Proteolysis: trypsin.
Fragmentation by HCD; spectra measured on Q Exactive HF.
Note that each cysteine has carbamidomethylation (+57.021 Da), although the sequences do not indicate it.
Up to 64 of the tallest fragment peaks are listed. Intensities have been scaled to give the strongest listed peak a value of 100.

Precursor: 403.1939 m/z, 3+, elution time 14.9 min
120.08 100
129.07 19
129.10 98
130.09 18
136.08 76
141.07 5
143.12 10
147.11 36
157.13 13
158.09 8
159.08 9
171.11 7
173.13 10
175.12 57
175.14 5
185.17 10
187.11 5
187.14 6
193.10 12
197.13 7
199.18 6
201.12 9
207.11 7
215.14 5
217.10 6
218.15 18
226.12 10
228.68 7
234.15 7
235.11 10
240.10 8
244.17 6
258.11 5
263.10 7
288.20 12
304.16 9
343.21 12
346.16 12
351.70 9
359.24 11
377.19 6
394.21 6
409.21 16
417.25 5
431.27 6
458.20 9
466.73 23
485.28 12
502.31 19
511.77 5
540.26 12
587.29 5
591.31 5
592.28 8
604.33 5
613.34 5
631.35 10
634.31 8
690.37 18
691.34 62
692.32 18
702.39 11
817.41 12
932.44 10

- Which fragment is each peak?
  175.12 = y1 +R | 431.27 = y3 +QK | 502.31 = y4 +A | 631.35 = y5 +E | 702.39 = y6 +A | 351.70 = y6++ | 409.21 = y7++ +D | 932.44 = y8 +D | 466.73 = y8++ | 540.26 = y9++ +F | 129.07 = b2 +GA | 158.09 = y1-NH3 | 613.34 = y5-H2O | 120.08 = imm. F

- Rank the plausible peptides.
  - GAFDDAEAQKR, 99%

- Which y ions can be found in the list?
  y1, y3, y4, y5, y6, y7, y8 and y9.

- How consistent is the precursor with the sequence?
  Against the calculated m/z of 403.1949, the error is -2.5 ppm.

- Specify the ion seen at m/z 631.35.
  That peak, m/z 631.35, is y5: the last 5 residues (EAQKR), charge 1+.